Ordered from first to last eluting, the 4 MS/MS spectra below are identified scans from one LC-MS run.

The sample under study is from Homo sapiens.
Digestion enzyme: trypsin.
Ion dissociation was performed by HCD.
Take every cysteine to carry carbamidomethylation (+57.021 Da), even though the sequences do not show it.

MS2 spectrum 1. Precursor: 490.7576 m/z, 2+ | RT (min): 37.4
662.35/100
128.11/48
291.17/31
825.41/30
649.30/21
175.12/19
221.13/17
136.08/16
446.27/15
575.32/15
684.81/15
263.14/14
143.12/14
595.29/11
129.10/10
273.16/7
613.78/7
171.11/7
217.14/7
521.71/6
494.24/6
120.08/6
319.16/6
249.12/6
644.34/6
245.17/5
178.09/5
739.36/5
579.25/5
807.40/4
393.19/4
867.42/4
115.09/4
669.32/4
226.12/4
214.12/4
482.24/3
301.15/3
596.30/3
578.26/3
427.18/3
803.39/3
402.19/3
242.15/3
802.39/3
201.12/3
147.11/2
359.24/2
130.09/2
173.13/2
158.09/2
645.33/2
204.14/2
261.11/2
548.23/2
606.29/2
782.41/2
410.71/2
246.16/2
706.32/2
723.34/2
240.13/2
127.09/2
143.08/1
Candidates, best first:
#1 [+42.0106]-LYSESLAR [99%]
Ions assigned: y6 662.35, a1 128.11, a2 291.17, y7 825.41, y1 175.12, imm(Y) 136.08, y4 446.27, y5 575.32, b2 319.16, y6-H2O 644.34, y7-H2O 807.40, b2-H2O 301.15, internal SL 201.12, y3 359.24, internal SL-CO 173.13, y1-NH3 158.09, y2 246.16
Probable second peptide in the scan: TFEGVDPQTTSMR (3+, m/z 490.23): b2 249.12, y3 393.19, y4 494.24, y5 595.29, y6 723.34

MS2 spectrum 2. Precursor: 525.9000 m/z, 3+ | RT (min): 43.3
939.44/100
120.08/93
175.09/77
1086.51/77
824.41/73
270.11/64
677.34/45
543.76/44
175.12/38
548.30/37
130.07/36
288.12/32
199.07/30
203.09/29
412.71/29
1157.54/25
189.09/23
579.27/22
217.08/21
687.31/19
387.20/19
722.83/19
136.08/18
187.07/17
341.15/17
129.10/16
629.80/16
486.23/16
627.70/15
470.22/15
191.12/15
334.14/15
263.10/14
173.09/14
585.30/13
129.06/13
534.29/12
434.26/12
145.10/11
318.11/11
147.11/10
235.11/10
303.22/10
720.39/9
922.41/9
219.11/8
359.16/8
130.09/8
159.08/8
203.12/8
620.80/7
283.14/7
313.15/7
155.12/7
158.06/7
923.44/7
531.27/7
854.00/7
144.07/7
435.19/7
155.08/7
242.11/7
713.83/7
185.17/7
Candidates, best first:
#1 [+42.0106]-M[+15.9949]AGTAFDFENMKR [90%]
Ions assigned: y7 939.44, imm(F) 120.08, y8 1086.51, y6 824.41, y5 677.34, y8++ 543.76, y1 175.12, y4 548.30, y6++ 412.71, y9 1157.54, y9++ 579.27, y10++ 629.80, y7++ 470.22, internal AF-CO 191.12, internal AFD 334.14, internal FD 263.10, internal TA 173.09, y3 434.26, internal TA-CO 145.10, b3 318.11, internal FD-CO 235.11, y2 303.22, y7-NH3 922.41, internal AF 219.11, internal GT 159.08, y10-H2O++ 620.80, y4-NH3 531.27, internal TAFD 435.19, internal TA-H2O 155.08

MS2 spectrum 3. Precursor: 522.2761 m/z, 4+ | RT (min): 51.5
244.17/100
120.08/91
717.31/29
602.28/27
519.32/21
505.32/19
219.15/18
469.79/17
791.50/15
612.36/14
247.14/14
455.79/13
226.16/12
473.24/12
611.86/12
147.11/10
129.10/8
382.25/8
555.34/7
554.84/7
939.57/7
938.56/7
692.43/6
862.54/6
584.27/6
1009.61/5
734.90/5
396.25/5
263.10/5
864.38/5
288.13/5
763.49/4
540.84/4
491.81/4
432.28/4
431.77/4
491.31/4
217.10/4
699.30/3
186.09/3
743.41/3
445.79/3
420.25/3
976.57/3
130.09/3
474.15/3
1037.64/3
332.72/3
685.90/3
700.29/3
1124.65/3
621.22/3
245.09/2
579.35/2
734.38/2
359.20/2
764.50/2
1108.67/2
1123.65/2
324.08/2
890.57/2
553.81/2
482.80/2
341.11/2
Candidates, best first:
#1 FRKFLVFVANFDENDPK [99%]
Ions assigned: y2 244.17, imm(F) 120.08, y6 717.31, y5 602.28, b8++ 519.32, internal VF-CO 219.15, b7++ 469.79, b6 791.50, b10++ 13C 612.36, internal VF 247.14, y2-H2O 226.16, y4 473.24, b10++ 611.86, y1 147.11, y1-H2O 129.10, b9++ 13C 555.34, b9++ 554.84, b7 13C 939.57, b7 938.56, b5 692.43, y5-H2O 584.27, b6++ 396.25, internal FD 263.10, y7 864.38, b3 432.28, y6-H2O 699.30, internal AN 186.09, y1-NH3 130.09, internal DEND 474.15, b8 1037.64, b4 579.35, y3 359.20, b9 1108.67

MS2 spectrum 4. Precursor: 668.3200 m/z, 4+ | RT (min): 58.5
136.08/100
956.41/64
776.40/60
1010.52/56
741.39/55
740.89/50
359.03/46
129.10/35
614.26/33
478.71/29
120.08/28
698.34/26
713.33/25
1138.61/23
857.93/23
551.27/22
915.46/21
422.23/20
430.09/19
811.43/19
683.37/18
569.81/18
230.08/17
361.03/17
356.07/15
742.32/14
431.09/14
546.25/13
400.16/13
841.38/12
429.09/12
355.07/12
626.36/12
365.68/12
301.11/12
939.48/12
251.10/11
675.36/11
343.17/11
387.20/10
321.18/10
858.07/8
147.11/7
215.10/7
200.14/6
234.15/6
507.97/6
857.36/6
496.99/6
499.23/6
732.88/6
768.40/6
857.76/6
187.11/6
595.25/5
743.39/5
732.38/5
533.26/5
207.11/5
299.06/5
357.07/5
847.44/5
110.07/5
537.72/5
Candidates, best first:
#1 VDFHDVQDYADNIKAQLFETSSK [90%]
Ions assigned: imm(Y) 136.08, b8 956.41, y14++ 776.40, y9 1010.52, y13++ 13C 741.39, y13++ 740.89, y1-H2O 129.10, b5 614.26, b8++ 478.71, imm(F) 120.08, y6 698.34, b6 713.33, y10 1138.61, y15++ 857.93, y5 551.27, y16++ 915.46, y4 422.23, y7 811.43, y12++ 683.37, y10++ 569.81, internal DN 230.08, internal DFH 400.16, b7 841.38, y11++ 626.36, internal ADN 301.11, y8 939.48, y3 321.18, y1 147.11, b2 215.10, internal KA 200.14, y2 234.15, b4 499.23, y13-NH3++ 13C 732.88, a2 187.11, y13-NH3++ 732.38, y5-H2O 533.26, imm(H) 110.07